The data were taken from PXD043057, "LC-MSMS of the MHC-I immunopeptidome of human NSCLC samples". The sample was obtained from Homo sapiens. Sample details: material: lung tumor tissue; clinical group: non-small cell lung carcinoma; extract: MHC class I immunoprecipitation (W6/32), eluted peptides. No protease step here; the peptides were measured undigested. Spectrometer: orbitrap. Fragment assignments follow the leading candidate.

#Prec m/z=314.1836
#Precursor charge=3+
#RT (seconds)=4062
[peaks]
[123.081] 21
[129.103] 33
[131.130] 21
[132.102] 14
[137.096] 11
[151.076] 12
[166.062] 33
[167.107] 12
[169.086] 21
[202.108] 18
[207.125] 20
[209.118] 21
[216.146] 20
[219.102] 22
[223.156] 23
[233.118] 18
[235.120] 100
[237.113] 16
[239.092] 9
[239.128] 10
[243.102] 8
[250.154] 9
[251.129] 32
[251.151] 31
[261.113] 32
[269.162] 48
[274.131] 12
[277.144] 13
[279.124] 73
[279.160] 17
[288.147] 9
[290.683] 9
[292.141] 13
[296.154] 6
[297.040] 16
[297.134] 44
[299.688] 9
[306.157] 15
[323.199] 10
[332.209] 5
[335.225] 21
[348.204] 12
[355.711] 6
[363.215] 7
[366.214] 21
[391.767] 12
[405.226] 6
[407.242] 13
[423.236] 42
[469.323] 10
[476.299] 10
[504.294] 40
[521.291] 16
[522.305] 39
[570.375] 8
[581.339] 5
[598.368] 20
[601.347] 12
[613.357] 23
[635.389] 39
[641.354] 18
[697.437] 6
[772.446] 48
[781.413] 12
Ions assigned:
y1: 132.102
y2: 269.162
y3: 366.214
y4: 423.236
y5: 522.305
y6: 635.389
y7: 772.446
b3: 306.157
b8++: 405.226
y2-H2O: 251.151
y3-H2O: 348.204
b3-H2O: 288.147
int GPH: 292.141
int HLVG: 407.242
int PHLVG: 504.294
int PHLVGP: 601.347
Suggested sequence: APHLVGPHL
Probability correct: 99%
Precursor error: -0.1 ppm; Share of listed intensity explained: 31%; Cleavages seen: 7 of 8; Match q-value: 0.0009; Neutral mass: 939.529 Da